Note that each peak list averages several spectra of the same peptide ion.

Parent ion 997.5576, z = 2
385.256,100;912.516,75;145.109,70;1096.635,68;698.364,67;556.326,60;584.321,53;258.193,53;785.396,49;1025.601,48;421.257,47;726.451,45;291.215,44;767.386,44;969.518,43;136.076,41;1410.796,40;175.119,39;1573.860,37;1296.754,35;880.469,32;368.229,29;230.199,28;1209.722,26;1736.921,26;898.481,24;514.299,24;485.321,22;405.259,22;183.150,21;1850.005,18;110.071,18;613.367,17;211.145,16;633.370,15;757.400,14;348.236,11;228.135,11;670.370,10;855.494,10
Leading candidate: [iTRAQ4plex]-LYYNSLALGELVEPIR
Probability correct: 99%
Runners-up: n/a
Modified residues: an iTRAQ 4-plex tag on the N-terminus
Monoisotopic mass: 1993.1006 Da
Intensity explained: 89%
Fragment ions:
mz,ion
385.256,y3
912.516,y8
145.109,intact tag
1096.635,y10
698.364,b4
556.326,a3
584.321,b3
258.193,b1
785.396,b5
1025.601,y9
421.257,b2
726.451,y6
767.386,b5-H2O
969.518,b7
136.076,immonium Y
1410.796,y13
175.119,y1
1573.860,y14
1296.754,y12
880.469,b6-H2O
368.229,y3-NH3
230.199,a1
1209.722,y11
1736.921,y15
898.481,b6
514.299,y4
183.150,int PI-CO
613.367,y5
211.145,int PI
757.400,a5
670.370,a4
855.494,y7

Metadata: The sample was sourced from Plasmodium falciparum. Fragmentation technique: HCD.